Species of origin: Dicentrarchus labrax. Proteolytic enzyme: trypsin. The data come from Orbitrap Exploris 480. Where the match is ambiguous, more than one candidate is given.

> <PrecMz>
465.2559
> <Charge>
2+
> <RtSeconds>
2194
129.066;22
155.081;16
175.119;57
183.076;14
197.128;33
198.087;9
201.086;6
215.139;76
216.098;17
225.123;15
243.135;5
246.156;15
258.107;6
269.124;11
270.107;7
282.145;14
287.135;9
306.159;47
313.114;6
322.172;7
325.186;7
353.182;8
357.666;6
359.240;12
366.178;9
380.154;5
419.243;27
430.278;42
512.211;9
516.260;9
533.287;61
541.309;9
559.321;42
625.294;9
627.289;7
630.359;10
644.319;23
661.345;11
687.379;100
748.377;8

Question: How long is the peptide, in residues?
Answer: 9 amino acid residues.

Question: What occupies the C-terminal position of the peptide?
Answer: R, that is, arginine.

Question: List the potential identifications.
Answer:
* EIGAEALAR, probability 0.99

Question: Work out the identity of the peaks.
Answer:
- y1, 175.119
- y2, 246.156
- y3, 359.240
- y4, 430.278
- y5, 559.321
- y6, 630.359
- y7, 687.379
- b2, 243.135
- y5-H2O, 541.309
- b2-H2O, 225.123
- b3-H2O, 282.145
- b4-H2O, 353.182
- a2, 215.139
- int. GA, 129.066
- int. AE-H2O, 183.076
- int. AE, 201.086
- int. GAE, 258.107

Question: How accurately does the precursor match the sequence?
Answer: m/z calculated: 465.2562. Resulting error: -0.6 ppm.